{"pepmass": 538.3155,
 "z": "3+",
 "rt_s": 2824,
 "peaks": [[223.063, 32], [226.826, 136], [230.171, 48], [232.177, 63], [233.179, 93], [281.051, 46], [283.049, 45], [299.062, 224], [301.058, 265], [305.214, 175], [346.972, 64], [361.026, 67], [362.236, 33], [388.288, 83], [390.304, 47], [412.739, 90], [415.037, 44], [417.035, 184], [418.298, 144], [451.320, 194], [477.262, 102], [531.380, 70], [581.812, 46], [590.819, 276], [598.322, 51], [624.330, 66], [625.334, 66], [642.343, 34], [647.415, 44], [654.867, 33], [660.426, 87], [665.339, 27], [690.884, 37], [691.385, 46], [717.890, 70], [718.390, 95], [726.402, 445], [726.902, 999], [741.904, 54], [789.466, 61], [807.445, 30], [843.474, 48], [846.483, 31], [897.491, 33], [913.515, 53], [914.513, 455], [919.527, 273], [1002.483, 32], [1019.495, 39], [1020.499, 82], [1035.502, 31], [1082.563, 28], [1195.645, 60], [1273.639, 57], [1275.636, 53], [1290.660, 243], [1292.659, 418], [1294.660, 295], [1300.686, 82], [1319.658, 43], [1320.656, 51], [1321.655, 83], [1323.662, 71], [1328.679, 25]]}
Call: (+304.21)-IIEEC(+57.02)GRK(+304.21)
Confidence: strong, 90%
Theoretical neutral mass: 1611.9264 Da | Precursor mass error: -1.0 ppm | Cleavages seen: 5 of 7 | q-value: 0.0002 | Observed mass: 1611.925 Da | Order taken from the database: C5-R7
Annotation:
ion	m/z
y1	451.320
cleaved tag	305.214
b1	418.298
y5^2	477.262
y4^2	412.739
b3	660.426
b2	531.380
b4	789.466
y7	1195.645
y7^2	598.322
a1	390.304
b7^2	581.812
y3-NH3	647.415
y4-NH3	807.445
y6	1082.563

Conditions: The sample was digested using trypsin. What were the spectra measured on? Orbitrap Fusion Lumos.